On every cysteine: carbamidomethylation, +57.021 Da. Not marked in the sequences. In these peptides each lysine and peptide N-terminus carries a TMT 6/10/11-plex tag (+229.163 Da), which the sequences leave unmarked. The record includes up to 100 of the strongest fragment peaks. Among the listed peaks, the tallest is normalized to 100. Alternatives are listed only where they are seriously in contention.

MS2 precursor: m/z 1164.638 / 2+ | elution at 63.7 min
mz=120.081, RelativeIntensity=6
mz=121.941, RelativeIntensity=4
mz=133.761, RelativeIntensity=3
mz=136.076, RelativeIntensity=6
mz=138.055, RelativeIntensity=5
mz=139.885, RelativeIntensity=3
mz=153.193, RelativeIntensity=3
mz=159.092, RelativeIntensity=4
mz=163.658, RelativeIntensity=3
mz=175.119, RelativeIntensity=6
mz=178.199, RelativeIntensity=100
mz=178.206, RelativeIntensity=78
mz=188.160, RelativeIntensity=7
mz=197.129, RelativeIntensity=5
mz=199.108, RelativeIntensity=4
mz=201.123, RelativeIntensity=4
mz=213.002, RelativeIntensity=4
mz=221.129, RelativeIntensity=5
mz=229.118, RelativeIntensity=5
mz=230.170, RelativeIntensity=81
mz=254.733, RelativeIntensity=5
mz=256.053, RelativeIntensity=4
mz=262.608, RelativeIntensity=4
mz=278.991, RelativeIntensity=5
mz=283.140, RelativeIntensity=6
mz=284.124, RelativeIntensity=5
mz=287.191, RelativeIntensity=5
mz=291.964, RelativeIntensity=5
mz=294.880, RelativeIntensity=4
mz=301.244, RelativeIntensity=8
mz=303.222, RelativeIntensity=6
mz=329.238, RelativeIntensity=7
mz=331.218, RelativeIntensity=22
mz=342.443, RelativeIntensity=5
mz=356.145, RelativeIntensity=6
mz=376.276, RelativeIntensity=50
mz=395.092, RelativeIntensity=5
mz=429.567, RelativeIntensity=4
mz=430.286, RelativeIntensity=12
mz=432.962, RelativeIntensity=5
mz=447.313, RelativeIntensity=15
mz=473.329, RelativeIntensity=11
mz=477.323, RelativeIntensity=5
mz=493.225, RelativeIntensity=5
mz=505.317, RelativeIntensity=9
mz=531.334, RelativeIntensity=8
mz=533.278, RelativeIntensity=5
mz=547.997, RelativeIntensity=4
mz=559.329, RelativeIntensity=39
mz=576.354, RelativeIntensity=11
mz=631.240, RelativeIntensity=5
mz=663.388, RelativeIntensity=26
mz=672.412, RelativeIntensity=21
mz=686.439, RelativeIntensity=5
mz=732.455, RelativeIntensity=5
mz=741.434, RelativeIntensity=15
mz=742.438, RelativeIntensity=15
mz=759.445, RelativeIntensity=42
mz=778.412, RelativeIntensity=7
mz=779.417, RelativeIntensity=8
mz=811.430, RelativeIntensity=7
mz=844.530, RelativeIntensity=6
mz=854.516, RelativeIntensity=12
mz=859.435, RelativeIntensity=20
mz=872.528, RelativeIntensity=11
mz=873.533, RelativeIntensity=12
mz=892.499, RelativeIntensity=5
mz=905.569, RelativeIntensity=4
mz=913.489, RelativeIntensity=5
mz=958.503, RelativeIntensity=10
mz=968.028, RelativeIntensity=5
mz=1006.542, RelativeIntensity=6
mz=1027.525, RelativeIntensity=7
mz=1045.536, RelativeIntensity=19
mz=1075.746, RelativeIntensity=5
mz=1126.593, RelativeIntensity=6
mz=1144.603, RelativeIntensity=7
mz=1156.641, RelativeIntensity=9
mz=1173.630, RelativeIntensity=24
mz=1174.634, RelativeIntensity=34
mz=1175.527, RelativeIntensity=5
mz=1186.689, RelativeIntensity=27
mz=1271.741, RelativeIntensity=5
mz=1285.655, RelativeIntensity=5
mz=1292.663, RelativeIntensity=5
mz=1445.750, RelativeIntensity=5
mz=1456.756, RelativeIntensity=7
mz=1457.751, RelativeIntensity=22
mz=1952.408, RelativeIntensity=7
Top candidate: TVELSIPADPANLDSEAK
How sure: firm
Modifications: only the fixed ones | Monoisotopic mass: 2327.2626 Da | Share of listed intensity explained: 41% | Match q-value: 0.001 | From protein: Acetyl-CoA carboxylase 1 (Acaca, Q5SWU9) | Location: 1991-2008 | Neutral mass: 2327.261 Da | Order taken from the database: P7-D9, P10-L13
Fragment annotation: 376.276 y1, 447.313 y2, 576.354 y3, 663.388 y4, 778.412 y5, 1173.630 y9, 1456.756 y12, 331.218 b1, 430.286 b2, 559.329 b3, 672.412 b4, 759.445 b5, 872.528 b6, 741.434 b5-H2O, 854.516 b6-H2O, 303.222 a1, 531.334 a3, 844.530 a6, 283.140 int. PAN, 284.124 int. PAD, 230.170 cleaved tag, 873.533 b6 M+1

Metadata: The sample was sourced from Mus musculus. Recorded for this sample: run type: fraction series; material: liver; genotype: Hlcs floxed; time: 24 h fasted; tmt mix: eGFP-injected control and iCre-injected Hlcs liver knockout; fraction: 13. Proteins were proteolysed with trypsin. The instrument was Orbitrap Fusion Lumos, and the fragmentation method was HCD.